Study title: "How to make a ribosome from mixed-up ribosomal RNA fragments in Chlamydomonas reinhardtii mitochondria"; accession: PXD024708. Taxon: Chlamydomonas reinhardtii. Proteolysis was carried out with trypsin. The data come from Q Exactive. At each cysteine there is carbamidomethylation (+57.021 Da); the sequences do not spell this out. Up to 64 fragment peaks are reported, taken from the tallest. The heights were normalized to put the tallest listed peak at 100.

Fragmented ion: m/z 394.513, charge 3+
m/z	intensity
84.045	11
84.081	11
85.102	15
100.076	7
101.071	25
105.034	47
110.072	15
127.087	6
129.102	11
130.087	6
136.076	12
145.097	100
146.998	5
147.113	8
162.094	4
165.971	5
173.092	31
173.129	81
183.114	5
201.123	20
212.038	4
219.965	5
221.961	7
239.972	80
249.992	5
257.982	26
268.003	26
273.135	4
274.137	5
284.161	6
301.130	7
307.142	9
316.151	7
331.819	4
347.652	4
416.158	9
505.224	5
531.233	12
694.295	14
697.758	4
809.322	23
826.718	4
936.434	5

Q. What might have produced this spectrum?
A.
- TATVDYHSCK (secure)

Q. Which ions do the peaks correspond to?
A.
  84.08 imm. K-NH3
  110.07 imm. H
  129.10 y1-H2O
  130.09 y1-NH3
  136.08 imm. Y
  145.10 a2
  147.11 y1
  173.09 b2
  274.14 b3
  307.14 y2
  316.15 internal-TVD
  347.65 y5++
  416.16 internal-DYH
  505.22 y8++
  531.23 y4
  694.30 y5
  809.32 y6